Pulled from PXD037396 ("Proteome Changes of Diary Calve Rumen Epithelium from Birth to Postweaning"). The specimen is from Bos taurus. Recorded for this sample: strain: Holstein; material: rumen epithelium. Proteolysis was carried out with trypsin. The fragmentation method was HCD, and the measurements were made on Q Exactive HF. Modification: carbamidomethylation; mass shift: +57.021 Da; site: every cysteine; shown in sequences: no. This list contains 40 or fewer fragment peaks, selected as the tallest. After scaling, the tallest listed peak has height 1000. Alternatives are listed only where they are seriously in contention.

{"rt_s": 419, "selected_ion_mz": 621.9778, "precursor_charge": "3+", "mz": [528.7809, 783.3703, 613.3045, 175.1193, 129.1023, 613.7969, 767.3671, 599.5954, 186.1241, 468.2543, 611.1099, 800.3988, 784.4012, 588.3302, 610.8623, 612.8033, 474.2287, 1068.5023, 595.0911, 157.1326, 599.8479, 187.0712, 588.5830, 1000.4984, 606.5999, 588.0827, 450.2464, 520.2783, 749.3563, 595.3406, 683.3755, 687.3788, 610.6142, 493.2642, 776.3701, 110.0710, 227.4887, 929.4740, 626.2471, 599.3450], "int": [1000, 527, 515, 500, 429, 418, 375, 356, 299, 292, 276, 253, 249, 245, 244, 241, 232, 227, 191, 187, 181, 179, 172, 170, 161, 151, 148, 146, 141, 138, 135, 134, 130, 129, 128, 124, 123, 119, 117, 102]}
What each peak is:
- y4, 468.2543
- y6 +SK, 683.3755
- y9 +SET, 1000.4984
- y14 2+, 776.3701
- b4, 450.2464
- b7 +TES, 767.3671
- y1-H2O, 129.1023
- b7-H2O, 749.3563
- a2, 157.1326
- imm. H, 110.0710
Leading candidate: ALQHTESPSETSKPHSK
Confidence in the match: fairly high
Not ruled out: none in contention
PTMs: none | Chemical formula: C78H126N24O29 | Error: -0.4 ppm | Intensity explained: 22% | Bond coverage: 6 of 16 | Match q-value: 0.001 | Neutral mass: 1862.912 Da